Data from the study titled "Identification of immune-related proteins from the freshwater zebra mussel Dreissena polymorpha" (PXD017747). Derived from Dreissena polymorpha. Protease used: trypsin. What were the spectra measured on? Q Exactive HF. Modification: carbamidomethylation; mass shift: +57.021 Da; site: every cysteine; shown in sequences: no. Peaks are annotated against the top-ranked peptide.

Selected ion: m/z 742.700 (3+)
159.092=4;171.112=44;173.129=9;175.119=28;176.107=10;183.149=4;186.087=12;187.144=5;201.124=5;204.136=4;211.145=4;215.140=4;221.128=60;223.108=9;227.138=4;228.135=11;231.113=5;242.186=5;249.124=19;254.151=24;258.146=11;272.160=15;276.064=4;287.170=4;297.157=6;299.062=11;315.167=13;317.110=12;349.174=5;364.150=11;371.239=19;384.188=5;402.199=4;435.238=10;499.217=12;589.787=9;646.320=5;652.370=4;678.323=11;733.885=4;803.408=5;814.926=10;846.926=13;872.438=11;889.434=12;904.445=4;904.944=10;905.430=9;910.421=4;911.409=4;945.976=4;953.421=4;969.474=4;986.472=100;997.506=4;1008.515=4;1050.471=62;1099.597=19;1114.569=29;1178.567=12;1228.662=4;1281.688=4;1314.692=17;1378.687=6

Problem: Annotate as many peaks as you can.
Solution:
171.11 b2
175.12 y1
228.14 int. GGI
254.15 b3-H2O
258.15 int. GIS
272.16 b3
315.17 int. SGGI
317.11 int. DSGG
364.15 int. TFD
371.24 y3-CH4SO
435.24 y3
589.79 y10^2+
646.32 y11^2+
803.41 y15^2+
814.93 y16-CH4SO^2+
846.93 y16^2+
872.44 y17-CH4SO^2+
904.45 y17^2+
953.42 y8
986.47 y9-CH4SO
1050.47 y9
1114.57 y10-CH4SO
1178.57 y10
1314.69 y12-CH4SO
1378.69 y12

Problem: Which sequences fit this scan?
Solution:
1) GITFDSGGISIKPSANMDLM[+15.9949]R (90%)
2) GITFDSGGISIKPSANM[+15.9949]DLMR (10%)
The site of the modification is ambiguous.

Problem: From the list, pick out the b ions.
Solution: b2 and b3.